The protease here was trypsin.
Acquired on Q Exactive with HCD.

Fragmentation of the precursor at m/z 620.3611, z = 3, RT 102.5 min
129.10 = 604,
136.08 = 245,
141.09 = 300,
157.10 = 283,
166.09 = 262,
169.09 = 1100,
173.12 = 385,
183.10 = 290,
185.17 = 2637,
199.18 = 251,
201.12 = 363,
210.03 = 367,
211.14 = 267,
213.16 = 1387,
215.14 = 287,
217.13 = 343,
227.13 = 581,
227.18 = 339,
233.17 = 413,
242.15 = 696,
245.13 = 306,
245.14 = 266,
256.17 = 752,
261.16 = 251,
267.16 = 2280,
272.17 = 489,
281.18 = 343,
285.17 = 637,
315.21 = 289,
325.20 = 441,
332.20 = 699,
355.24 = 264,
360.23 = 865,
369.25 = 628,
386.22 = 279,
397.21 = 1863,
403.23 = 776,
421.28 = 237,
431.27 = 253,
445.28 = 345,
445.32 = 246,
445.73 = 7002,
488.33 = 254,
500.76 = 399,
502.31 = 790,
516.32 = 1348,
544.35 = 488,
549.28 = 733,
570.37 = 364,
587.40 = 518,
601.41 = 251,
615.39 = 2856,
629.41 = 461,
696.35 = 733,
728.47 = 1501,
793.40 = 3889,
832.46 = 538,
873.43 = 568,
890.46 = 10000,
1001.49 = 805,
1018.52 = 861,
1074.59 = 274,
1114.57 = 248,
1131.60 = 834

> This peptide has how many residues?
Residue count: 16.

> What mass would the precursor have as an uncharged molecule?
The m/z less the proton mass (1.00728), all multiplied by 3, is 1858.061 Da.

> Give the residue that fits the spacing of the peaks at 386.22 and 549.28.
The two peaks differ by 163.06; this matches tyrosine (Y), residue mass 163.06.

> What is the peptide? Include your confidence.
IVFLAAILQPPFYNPR
Reliability: confident

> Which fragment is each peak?
mz,ion
136.08,imm(Y)
185.17,a2
199.18,internal-IL-CO
213.16,b2
217.13,internal-PF-CO
227.18,internal-IL
233.17,internal-FL-CO
242.15,internal-LQ
245.13,internal-PF
256.17,internal-LAA
261.16,internal-FL
272.17,y2
332.20,internal-FLA
355.24,internal-ILQ
360.23,b3
369.25,internal-LAAI
386.22,y3
397.21,y6++
403.23,internal-FLAA
431.27,internal-VFLA
445.73,y7++
544.35,b5
549.28,y4
587.40,a6
615.39,b6
696.35,y5
728.47,b7
793.40,y6
873.43,y7-NH3
890.46,y7
1001.49,y8-NH3
1018.52,y8
1114.57,y9-NH3
1131.60,y9

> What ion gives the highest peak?
The peak at m/z 890.46 is y7: the last 7 residues (PPFYNPR), charge 1+.